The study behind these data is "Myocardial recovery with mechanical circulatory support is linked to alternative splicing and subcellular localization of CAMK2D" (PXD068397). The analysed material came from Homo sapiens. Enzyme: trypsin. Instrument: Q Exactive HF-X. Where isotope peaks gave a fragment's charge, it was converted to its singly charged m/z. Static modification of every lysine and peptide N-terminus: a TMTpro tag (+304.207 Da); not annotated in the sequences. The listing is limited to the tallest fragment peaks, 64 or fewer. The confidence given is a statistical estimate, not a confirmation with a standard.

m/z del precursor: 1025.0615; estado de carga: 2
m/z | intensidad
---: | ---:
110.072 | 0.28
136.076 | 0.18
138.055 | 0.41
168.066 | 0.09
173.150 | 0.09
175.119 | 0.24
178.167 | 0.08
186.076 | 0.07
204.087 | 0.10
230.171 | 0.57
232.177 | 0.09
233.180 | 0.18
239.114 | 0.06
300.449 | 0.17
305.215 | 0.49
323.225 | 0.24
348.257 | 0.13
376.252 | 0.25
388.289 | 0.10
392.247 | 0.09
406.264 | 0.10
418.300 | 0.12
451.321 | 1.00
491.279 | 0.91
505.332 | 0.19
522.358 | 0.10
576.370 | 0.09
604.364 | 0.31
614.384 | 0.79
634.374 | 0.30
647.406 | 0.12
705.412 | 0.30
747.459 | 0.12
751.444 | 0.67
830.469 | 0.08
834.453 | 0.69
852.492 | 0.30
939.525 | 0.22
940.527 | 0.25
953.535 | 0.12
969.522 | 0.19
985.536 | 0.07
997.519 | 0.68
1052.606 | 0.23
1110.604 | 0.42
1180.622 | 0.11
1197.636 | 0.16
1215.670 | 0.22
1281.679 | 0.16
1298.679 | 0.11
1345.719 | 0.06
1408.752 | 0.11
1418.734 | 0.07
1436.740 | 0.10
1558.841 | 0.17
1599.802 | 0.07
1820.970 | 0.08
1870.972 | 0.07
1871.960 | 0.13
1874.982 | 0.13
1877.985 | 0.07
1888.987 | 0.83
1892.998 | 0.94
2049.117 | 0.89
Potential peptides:
1. ADLTEYLSTHYK	99%
Mods: only the fixed ones
Molecular formula: C81[13C]14H147N17[15N]4O28
Error: +0.4 ppm
Explained intensity: 60%
Bond coverage: 11 of 11
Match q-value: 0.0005
From protein: Cytochrome b-c1 complex subunit 1, mitochondrial (UQCRC1, P31930)
Residues: 214-225
Measured neutral mass: 2048.108 Da
Peak annotations: 451.321 = y1 +K | 614.384 = y2 +Y | 751.444 = y3 +H | 852.492 = y4 +T | 939.525 = y5 +S | 1052.606 = y6 +L | 1215.670 = y7 +Y | 1558.841 = y10 +LTE | 376.252 = b1 +A | 491.279 = b2 +D | 604.364 = b3 +L | 705.412 = b4 +T | 834.453 = b5 +E | 997.519 = b6 +Y | 1110.604 = b7 +L | 1197.636 = b8 +S | 1298.679 = b9 +T | 348.257 = a1 | 576.370 = a3 | 969.522 = a6 | 2049.117 = prec | 239.114 = internal-TH | 110.072 = imm. H | 136.076 = imm. Y | 305.215 = cleaved tag | 940.527 = y5+i